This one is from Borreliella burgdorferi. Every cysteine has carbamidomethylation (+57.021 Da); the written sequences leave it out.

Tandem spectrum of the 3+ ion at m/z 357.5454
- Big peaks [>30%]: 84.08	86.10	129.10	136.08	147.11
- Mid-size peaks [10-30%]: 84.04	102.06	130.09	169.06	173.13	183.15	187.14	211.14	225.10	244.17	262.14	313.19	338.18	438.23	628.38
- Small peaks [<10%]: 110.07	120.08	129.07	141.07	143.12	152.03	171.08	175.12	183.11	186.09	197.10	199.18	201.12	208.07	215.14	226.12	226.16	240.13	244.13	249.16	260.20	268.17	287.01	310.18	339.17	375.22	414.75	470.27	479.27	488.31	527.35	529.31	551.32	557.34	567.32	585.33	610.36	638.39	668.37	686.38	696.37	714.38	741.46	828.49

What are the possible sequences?
LEKIN[+0.9840]DPLK
Confidence in the match: 85%

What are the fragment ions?
86.10 -> imm L/I, 147.11 -> y1, 129.10 -> y1-H2O, 84.08 -> imm K-NH3, 130.09 -> y1-NH3, 84.04 -> imm E-H2O, 102.06 -> imm E, 215.14 -> a2, 260.20 -> y2, 714.38 -> b6, 470.27 -> y8-H2O^2+, 686.38 -> a6, 696.37 -> b6-H2O, 828.49 -> y7, 479.27 -> y8^2+, 414.75 -> y7^2+

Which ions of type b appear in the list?
b6.

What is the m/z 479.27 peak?
That's y8^2+ at m/z 479.27, in other words the last 8 residues (EKINDPLK), charge 2+.

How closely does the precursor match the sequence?
The calculated m/z equals 357.5413; accordingly, the error equals +11.6 ppm.

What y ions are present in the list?
y1, y2, y7 and y8.